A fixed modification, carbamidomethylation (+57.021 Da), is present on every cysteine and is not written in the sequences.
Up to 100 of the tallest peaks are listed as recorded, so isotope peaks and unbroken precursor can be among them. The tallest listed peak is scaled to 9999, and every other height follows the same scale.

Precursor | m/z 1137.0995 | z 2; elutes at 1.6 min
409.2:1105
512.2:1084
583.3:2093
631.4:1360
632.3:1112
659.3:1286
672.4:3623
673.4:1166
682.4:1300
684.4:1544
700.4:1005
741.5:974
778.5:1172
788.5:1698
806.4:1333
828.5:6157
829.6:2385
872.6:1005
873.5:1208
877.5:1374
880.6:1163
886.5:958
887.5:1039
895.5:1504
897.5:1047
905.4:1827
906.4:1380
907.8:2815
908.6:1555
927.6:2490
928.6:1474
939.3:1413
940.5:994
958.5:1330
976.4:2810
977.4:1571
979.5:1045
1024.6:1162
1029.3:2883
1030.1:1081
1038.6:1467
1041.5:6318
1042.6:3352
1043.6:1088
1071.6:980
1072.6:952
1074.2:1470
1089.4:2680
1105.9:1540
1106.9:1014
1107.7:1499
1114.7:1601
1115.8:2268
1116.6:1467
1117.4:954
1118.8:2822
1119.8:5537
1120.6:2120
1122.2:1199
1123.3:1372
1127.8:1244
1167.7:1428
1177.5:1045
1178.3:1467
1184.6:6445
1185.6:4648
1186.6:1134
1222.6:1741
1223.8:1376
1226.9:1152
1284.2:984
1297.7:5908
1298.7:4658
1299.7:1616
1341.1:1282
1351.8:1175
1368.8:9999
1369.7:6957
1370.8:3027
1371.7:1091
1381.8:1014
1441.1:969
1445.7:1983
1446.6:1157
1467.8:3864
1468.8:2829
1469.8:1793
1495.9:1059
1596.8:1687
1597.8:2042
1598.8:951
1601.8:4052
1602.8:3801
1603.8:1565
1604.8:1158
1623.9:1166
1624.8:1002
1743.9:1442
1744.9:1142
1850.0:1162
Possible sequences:
1. SELEAFEVALE[Methyl]NVRPTVEVK, 0.90
Modifications: methylation on E11
Formula: C101H165N25O34
Calculated monoisotopic mass: 2272.1951 Da
Precursor error: -4.7 ppm
Explained intensity: 52%
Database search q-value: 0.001
Observed mass: 2272.184 Da
Order not fixed by the main ion series: S1-A5, P15-K20
Peaks accounted for: 672.4 y6, 828.5 y7, 927.6 y8, 1041.5 y9, 1184.6 y10, 1297.7 y11, 1368.8 y12, 1467.8 y13, 1596.8 y14, 1743.9 y15, 872.6 y15^2, 806.4 b7, 905.4 b8, 976.4 b9, 1445.7 b13, 1601.8 b14, 1024.6 y9-NH3, 512.2 b5-H2O, 659.3 b6-H2O, 887.5 b8-H2O, 958.5 b9-H2O, 673.4 y6 13C, 829.6 y7 13C, 928.6 y8 13C, 977.4 b9 13C, 1042.6 y9 13C, 1185.6 y10 13C, 1298.7 y11 13C, 1369.7 y12 13C, 1446.6 b13 13C, 1468.8 y13 13C, 1597.8 y14 13C, 1602.8 b14 13C, 1744.9 y15 13C

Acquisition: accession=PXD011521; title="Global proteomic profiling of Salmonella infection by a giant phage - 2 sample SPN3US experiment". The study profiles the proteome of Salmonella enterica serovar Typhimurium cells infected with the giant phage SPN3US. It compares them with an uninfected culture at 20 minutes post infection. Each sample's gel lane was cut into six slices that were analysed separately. Proteins were proteolysed with trypsin. Spectra were acquired on LTQ Orbitrap Velos. Expect fragment mass errors of up to 0.5 m/z.